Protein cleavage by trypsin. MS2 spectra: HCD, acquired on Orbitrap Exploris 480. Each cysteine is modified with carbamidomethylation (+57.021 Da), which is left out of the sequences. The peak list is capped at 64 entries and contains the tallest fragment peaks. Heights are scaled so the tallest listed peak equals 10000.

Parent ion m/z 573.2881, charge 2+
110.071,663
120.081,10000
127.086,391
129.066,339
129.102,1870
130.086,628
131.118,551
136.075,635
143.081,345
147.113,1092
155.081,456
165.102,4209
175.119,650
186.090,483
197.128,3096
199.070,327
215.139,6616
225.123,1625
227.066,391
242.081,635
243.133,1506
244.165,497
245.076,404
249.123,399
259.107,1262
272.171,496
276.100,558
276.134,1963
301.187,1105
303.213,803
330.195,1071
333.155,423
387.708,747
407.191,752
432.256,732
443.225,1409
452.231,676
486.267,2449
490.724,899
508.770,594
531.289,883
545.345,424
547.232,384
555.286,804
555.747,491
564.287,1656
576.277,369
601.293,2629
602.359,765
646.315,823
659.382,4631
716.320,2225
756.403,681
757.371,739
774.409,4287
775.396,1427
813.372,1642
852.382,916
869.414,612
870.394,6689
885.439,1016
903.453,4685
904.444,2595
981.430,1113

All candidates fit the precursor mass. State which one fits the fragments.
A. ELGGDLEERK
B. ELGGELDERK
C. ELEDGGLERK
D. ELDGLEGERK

C. Matched b and y fragment ions: 7 for A, 7 for B, 13 for C and 7 for D.

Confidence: good
Fragment ions: 215.139 -> a(2); 903.453 -> y(8); 659.382 -> y(6); 774.409 -> y(7); 129.102 -> y(1)-H2O; 564.287 -> prec-H2O²⁺; 225.123 -> b(2)-H2O; 243.133 -> b(2); 443.225 -> y(8)-H2O²⁺; 147.113 -> y(1); 330.195 -> y(6)²⁺; 885.439 -> y(8)-H2O; 303.213 -> y(2); 602.359 -> y(5); 387.708 -> y(7)²⁺; 432.256 -> y(3); 756.403 -> y(7)-H2O; 452.231 -> y(8)²⁺; 130.086 -> y(1)-NH3; 508.770 -> y(9)²⁺; 545.345 -> y(4)